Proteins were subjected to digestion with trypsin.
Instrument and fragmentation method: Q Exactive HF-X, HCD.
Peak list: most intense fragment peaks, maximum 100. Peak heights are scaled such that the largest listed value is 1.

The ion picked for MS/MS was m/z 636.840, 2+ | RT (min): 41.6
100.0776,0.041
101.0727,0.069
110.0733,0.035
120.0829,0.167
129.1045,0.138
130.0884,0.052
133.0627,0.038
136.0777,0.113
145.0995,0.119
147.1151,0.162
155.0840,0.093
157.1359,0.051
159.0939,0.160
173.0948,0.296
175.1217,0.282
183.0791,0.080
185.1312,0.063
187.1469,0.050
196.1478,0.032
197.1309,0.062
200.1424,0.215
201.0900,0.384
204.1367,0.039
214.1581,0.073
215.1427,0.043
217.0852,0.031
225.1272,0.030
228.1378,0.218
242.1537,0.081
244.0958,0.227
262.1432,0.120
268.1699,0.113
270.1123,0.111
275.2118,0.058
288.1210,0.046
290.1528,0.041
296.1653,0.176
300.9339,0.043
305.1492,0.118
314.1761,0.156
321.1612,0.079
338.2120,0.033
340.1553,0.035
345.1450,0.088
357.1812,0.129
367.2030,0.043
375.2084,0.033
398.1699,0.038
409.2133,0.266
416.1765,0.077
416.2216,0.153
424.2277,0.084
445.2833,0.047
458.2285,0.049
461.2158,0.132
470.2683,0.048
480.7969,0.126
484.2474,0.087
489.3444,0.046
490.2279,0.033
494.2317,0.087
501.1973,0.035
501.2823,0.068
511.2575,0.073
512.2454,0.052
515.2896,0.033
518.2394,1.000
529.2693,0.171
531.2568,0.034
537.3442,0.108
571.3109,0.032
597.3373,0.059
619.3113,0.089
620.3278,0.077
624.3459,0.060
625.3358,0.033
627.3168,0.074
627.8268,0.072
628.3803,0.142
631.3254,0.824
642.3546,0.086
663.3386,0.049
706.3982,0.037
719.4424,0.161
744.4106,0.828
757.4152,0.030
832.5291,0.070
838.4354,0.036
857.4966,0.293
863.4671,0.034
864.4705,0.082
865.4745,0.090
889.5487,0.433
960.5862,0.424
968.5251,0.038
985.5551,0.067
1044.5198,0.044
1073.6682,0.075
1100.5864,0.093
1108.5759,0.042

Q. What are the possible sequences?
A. ATDQLLIGGNDR
Chance of being right: 0.99
Close rivals: nothing close

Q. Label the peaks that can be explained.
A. 101.0727 -> Q immonium | 145.0995 -> a2 | 155.0840 -> b2-H2O | 173.0948 -> b2 | 175.1217 -> y1 | 228.1378 -> internal IGG | 270.1123 -> b3-H2O | 288.1210 -> b3 | 290.1528 -> y2 | 345.1450 -> internal TDQ | 357.1812 -> internal DQL | 398.1699 -> b4-H2O | 458.2285 -> internal TDQL | 461.2158 -> y4 | 470.2683 -> internal DQLL | 511.2575 -> b5-H2O | 512.2454 -> b5-NH3 | 518.2394 -> y5 | 529.2693 -> b5 | 624.3459 -> b6-H2O | 631.3254 -> y6 | 642.3546 -> b6 | 744.4106 -> y7 | 857.4966 -> y8 | 968.5251 -> y9-NH3 | 985.5551 -> y9 | 1100.5864 -> y10
Probably co-isolated: EAIAGLTETLKK (2+, m/z 637.38): 147.1151 -> y1 | 201.0900 -> b2 | 275.2118 -> y2 | 314.1761 -> b3 | 489.3444 -> y4 | 719.4424 -> y6 | 832.5291 -> y7 | 889.5487 -> y8 | 960.5862 -> y9 | 1073.6682 -> y10